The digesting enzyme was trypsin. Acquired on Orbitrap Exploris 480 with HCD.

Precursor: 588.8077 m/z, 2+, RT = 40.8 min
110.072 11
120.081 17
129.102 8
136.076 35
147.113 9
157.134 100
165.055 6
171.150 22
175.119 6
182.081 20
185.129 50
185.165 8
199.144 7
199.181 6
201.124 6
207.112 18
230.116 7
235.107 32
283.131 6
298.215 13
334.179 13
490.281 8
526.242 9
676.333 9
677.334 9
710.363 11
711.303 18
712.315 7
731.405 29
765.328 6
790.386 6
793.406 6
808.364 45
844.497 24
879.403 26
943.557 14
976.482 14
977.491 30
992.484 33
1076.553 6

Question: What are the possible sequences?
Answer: AIIAPHAGYTY
Estimated confidence: 99%

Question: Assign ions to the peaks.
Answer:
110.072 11 Imm-H
120.081 17 unknown
129.102 8 unknown
136.076 35 Imm-Y
147.113 9 unknown
157.134 100 a_2
165.055 6 unknown
171.150 22 unknown
175.119 6 unknown
182.081 20 y_1
185.129 50 b_2
185.165 8 unknown
199.144 7 unknown
199.181 6 unknown
201.124 6 unknown
207.112 18 unknown
230.116 7 unknown
235.107 32 unknown
283.131 6 y_2
298.215 13 b_3
334.179 13 unknown
490.281 8 unknown
526.242 9 int(PHAGY)
676.333 9 unknown
677.334 9 unknown
710.363 11 unknown
711.303 18 y_6
712.315 7 unknown
731.405 29 unknown
765.328 6 unknown
790.386 6 unknown
793.406 6 unknown
808.364 45 y_7
844.497 24 unknown
879.403 26 y_8
943.557 14 unknown
976.482 14 unknown
977.491 30 unknown
992.484 33 y_9
1076.553 6 unknown

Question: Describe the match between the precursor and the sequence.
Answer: Against the calculated m/z of 588.8060, the error is +2.8 ppm.

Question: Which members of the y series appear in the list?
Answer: y1, y2, y6, y7, y8 and y9.

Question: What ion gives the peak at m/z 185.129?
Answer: The peak at m/z 185.129 is the ion b_2, which here means the first 2 residues (AI), charge 1+.

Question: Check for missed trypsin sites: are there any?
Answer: No, none.